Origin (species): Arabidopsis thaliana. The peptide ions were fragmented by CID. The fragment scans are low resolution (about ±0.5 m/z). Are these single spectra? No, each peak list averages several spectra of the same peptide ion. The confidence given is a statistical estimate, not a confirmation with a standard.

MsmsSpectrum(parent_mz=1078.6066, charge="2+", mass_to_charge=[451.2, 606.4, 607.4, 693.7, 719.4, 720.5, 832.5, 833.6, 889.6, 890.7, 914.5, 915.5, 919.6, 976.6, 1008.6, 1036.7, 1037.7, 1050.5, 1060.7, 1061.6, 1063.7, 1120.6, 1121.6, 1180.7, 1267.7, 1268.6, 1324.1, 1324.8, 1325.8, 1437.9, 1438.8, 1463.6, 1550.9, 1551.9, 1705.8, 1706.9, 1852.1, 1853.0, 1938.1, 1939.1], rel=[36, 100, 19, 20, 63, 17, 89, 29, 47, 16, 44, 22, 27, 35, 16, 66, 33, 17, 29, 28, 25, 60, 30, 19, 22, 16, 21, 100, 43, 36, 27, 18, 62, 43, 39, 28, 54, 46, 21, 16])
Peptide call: [+304.2054]-SVDIIGFGSGPELEK[+304.2054]
Match probability: 0.99
Also possible: none
Formula: C83[13C]14H158N22[15N]2O30
Monoisotopic mass: 2155.1986 Da
Share of listed intensity explained: 80%
Cleavages seen: 10 of 14
Ions assigned:
ion	m/z
y1	451.2
y3	693.7
y5	919.6
y6	976.6
y7	1063.7
y8	1120.6
y9	1267.7
y10	1324.8
y11	1437.9
y12	1550.9
b3	606.4
b4	719.4
b5	832.5
b6	889.6
b7	1036.7
b9	1180.7
b12	1463.6
b14	1705.8
a7	1008.6
b3 iso1	607.4
b4 iso1	720.5
b5 iso1	833.6
b6 iso1	890.7
b7 iso1	1037.7
y8 iso1	1121.6
y9 iso1	1268.6
y10 iso1	1325.8
y11 iso1	1438.8
y12 iso1	1551.9
b14 iso1	1706.9